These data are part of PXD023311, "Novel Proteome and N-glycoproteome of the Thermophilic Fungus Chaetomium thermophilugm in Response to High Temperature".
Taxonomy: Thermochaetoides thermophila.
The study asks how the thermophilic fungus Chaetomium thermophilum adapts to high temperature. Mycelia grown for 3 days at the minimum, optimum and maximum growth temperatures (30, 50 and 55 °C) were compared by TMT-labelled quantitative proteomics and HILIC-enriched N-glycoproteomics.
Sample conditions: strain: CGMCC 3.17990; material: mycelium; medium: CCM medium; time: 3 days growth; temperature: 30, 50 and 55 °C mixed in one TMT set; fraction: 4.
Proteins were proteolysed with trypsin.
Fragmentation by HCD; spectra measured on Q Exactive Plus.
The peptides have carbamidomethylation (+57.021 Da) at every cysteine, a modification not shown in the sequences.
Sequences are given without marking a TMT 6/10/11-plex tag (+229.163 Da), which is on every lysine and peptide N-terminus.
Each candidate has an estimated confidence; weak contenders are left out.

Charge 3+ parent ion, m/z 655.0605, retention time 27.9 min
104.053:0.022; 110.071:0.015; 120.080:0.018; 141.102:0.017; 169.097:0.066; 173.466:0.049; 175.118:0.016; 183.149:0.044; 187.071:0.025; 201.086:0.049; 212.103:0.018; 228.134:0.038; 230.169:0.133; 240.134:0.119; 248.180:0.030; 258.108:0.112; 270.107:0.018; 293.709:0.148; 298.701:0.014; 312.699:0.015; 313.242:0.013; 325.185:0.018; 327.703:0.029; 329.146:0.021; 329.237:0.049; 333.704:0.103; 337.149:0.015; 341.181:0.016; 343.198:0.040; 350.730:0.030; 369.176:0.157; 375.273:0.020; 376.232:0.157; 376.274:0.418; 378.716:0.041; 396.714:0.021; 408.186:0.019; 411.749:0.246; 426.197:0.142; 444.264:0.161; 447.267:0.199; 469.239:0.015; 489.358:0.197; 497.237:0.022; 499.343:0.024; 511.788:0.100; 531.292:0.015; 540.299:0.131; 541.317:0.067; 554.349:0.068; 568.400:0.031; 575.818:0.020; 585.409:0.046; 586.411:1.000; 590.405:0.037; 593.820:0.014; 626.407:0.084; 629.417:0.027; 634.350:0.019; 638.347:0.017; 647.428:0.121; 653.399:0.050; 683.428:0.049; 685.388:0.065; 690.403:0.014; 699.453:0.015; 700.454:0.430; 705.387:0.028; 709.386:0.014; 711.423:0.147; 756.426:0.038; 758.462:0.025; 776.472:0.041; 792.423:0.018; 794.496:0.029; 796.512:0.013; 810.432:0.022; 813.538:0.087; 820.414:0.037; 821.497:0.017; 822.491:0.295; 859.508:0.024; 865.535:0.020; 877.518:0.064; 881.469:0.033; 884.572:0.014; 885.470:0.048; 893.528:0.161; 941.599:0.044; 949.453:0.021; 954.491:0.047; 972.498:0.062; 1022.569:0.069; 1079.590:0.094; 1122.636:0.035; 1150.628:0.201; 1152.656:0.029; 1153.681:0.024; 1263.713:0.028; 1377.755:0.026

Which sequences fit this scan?
VDPLPAAEGALNPIK (0.99)

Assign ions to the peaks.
[(376.274, "y(1)"), (489.358, "y(2)"), (586.411, "y(3)"), (293.709, "y(3)++"), (700.454, "y(4)"), (350.730, "y(4)++"), (813.538, "y(5)"), (884.572, "y(6)"), (941.599, "y(7)"), (329.237, "b(1)"), (444.264, "b(2)"), (541.317, "b(3)"), (822.491, "b(6)"), (893.528, "b(7)"), (1022.569, "b(8)"), (1079.590, "b(9)"), (1150.628, "b(10)"), (1263.713, "b(11)"), (1377.755, "b(12)"), (568.400, "y(3)-H2O"), (683.428, "y(4)-NH3"), (796.512, "y(5)-NH3"), (794.496, "a(6)"), (865.535, "a(7)"), (1122.636, "a(10)"), (141.102, "internal PA-CO"), (169.097, "internal PA"), (187.071, "internal EG"), (201.086, "internal AE"), (212.103, "internal NP"), (228.134, "internal LN"), (240.134, "internal PAA"), (258.108, "internal AEG"), (325.185, "internal LNP"), (329.146, "internal AAEG"), (369.176, "internal PAAE"), (426.197, "internal PAAEG"), (497.237, "internal PAAEGA"), (230.169, "cleaved tag")]
Likely also present: VPQMAESITEGTLK (3+), giving b(3) 554.349, y(3) 590.405, y(4) 647.428, b(4) 685.388, b(5) 756.426, y(5) 776.472, y(6) 877.518, b(6) 885.470, b(7) 972.498